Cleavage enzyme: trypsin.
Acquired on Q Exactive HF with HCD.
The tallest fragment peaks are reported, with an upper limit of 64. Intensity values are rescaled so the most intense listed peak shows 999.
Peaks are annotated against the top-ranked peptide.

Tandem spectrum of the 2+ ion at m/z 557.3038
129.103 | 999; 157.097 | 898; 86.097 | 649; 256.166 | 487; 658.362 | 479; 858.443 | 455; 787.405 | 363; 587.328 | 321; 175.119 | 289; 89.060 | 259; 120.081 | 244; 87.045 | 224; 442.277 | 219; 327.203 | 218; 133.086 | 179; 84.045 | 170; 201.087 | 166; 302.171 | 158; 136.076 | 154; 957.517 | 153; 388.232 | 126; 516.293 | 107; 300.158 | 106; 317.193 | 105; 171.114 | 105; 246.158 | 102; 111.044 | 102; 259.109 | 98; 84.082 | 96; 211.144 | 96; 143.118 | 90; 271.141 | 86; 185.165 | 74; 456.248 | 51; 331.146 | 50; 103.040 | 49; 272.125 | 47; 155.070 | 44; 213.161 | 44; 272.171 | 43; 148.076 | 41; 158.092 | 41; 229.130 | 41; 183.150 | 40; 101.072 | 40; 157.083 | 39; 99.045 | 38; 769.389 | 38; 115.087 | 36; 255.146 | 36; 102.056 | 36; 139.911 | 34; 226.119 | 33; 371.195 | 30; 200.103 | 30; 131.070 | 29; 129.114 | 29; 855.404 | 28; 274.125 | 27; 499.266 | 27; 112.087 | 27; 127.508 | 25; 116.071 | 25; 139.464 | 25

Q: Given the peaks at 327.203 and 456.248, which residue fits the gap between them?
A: Delta = 129.045; match: glutamate (E) (residue mass 129.043).

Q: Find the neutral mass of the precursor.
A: The m/z less the proton mass (1.00728), all multiplied by 2, is 1112.593 Da.

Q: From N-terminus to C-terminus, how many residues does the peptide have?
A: Its length is 11 residues.

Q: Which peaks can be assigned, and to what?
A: Imm-E-H2O 84.045, Imm-L/I 86.097, Imm-Q 101.072, Imm-E 102.056, Imm-R-NH3 112.087, a1 129.103, Imm-R 129.114, internal-VA-CO 143.118, b1 157.097, y1-NH3 158.092, internal-VA 171.114, y1 175.119, internal-AQ 200.103, internal-AE 201.087, y2-NH3 229.130, y2 246.158, b2 256.166, internal-AAQ 271.141, internal-AEA 272.125, internal-VAE 300.158, y3 317.193, b3 327.203, internal-VAEA 371.195, y4 388.232, b4 456.248, y5-NH3 499.266, y5 516.293, y6 587.328, y7 658.362, y8-H2O 769.389, y8 787.405, y9 858.443, y10 957.517

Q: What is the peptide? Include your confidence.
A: [Carbamyl]-IVAEAAQAAAR - highly likely

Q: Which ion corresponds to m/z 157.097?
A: That peak, m/z 157.097, is b1: the first residue (I), charge 1+.

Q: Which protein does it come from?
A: Nodulin-related protein 1 (NRP1, Q9ZQ80), residues 74 to 84; number of other genes with the same peptide: 3.